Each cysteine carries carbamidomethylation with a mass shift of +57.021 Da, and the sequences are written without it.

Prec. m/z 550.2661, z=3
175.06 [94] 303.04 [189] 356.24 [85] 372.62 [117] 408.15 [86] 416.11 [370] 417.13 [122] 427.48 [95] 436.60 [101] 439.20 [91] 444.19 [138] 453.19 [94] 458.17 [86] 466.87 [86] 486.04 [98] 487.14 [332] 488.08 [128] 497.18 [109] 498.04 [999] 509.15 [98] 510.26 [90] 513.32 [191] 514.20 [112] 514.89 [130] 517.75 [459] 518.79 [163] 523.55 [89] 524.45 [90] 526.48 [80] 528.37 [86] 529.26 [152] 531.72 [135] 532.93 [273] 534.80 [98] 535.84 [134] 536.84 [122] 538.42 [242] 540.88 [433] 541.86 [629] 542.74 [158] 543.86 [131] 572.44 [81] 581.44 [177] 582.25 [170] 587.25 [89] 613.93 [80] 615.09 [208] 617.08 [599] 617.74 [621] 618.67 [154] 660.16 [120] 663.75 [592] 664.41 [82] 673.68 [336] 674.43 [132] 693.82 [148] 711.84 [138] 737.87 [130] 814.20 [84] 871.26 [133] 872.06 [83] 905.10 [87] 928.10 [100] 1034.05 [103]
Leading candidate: ILEEM(ox)DSAEQALQR
Confidence: 90%
Mods: oxidation on M5 | Precursor error: -0.6 ppm | Share of listed intensity explained: 29% | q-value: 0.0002
Annotated peaks: y1 = 175.06; y2 = 303.04; y3 = 416.11; y4 = 487.14; y5 = 615.09; y7^2 = 408.15; y12^2 = 711.84; b3 = 356.24; b8 = 905.10; b8^2 = 453.19; b9^2 = 517.75; b11^2 = 617.74; b12^2 = 673.68; b13^2 = 737.87; y3 M+1 = 417.13; y4 M+1 = 488.08

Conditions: Peptides were produced with trypsin as the protease. Method used for fragmentation: CID. Fragment m/z values are accurate only to about 0.5.